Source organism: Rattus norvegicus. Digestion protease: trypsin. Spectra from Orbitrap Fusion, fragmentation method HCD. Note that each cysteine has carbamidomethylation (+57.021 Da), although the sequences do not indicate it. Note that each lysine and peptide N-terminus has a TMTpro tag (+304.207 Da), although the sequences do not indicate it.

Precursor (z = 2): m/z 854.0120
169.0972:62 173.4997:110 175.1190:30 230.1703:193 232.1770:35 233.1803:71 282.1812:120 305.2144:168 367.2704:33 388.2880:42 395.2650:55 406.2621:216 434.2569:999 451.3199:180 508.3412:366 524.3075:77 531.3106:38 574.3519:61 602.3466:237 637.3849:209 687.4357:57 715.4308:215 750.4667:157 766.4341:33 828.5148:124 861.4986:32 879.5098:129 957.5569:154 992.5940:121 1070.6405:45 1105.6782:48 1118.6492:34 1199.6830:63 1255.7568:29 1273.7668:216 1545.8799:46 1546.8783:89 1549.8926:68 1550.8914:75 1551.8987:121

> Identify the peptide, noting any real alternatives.
EPALLELEGK (very high)

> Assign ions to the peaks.
ion	m/z
y1 +K	451.3199
y2 +G	508.3412
y3 +E	637.3849
y4 +L	750.4667
y5 +E	879.5098
y6 +L	992.5940
y7 +L	1105.6782
y9 +PA	1273.7668
b1 +E	434.2569
b2 +P	531.3106
b3 +A	602.3466
b4 +L	715.4308
b5 +L	828.5148
b6 +E	957.5569
b7 +L	1070.6405
b8 +E	1199.6830
y5-H2O	861.4986
y9-H2O	1255.7568
a1	406.2621
a3	574.3519
a4	687.4357
internal-PA	169.0972
internal-PAL	282.1812
internal-PALL	395.2650
internal-PALLE	524.3075
whole tag	305.2144

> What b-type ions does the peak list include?
b1, b2, b3, b4, b5, b6, b7 and b8.

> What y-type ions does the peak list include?
y1, y2, y3, y4, y5, y6, y7 and y9.

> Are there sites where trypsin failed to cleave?
No missed sites.